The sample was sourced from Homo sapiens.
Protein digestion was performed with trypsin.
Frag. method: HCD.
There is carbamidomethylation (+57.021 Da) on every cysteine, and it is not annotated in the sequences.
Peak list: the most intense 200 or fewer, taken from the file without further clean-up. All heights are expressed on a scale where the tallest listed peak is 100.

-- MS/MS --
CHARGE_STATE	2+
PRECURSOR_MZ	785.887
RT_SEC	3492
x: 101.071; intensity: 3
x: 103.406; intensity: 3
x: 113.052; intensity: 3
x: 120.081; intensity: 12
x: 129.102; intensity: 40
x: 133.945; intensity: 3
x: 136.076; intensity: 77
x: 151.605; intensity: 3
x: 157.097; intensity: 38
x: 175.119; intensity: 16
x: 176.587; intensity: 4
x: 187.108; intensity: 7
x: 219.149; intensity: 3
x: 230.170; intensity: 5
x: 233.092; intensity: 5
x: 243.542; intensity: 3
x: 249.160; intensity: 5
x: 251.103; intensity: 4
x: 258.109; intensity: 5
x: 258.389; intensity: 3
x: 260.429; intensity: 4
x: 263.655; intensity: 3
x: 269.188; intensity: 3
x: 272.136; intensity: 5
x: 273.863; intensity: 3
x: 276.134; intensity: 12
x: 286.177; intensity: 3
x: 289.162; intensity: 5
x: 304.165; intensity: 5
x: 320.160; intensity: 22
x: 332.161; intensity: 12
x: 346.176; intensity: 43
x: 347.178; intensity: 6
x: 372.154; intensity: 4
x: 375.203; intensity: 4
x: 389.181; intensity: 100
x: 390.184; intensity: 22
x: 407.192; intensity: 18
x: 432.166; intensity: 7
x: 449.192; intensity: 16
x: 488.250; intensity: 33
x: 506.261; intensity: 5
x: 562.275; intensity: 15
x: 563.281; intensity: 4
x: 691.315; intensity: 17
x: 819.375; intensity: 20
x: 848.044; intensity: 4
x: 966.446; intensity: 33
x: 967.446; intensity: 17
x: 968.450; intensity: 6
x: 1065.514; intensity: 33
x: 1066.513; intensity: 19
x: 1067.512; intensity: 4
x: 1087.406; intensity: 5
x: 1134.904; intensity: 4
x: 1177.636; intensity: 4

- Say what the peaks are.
  175.119 [y1+], 289.162 [y2+], 449.192 [y3+], 562.275 [y4+], 691.315 [y5+], 819.375 [y6+], 966.446 [y7+], 1065.514 [y8+], 157.097 [b1+], 320.160 [b2+], 407.192 [b3+], 506.261 [b4+], 272.136 [y2-NH3+], 432.166 [y3-NH3+], 389.181 [b3-H2O+], 488.250 [b4-H2O+], 129.102 [a1+], 187.108 [int. SV], 233.092 [int. YS-H2O], 251.103 [int. YS], 258.109 [int. QE], 276.134 [int. FQ], 286.177 [int. SVV], 375.203 [int. VFQ], 101.071 [immonium Q], 120.081 [immonium F], 136.076 [immonium Y], 390.184 [b3-H2O+ M+1], 563.281 [y4+ M+1], 967.446 [y7+ M+1], 968.450 [y7+ M+2], 1066.513 [y8+ M+1], 1067.512 [y8+ M+2]

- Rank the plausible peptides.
  1. (carb)-LYSVVFQEICNR | 99%

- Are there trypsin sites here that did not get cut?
  No, none.

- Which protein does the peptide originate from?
  Pseudouridine-5'-phosphatase (PUDP, Q08623), residues 25 to 36.

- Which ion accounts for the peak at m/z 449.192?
  For m/z 449.192, the assignment is y3+: the last 3 residues (CNR), charge 1+.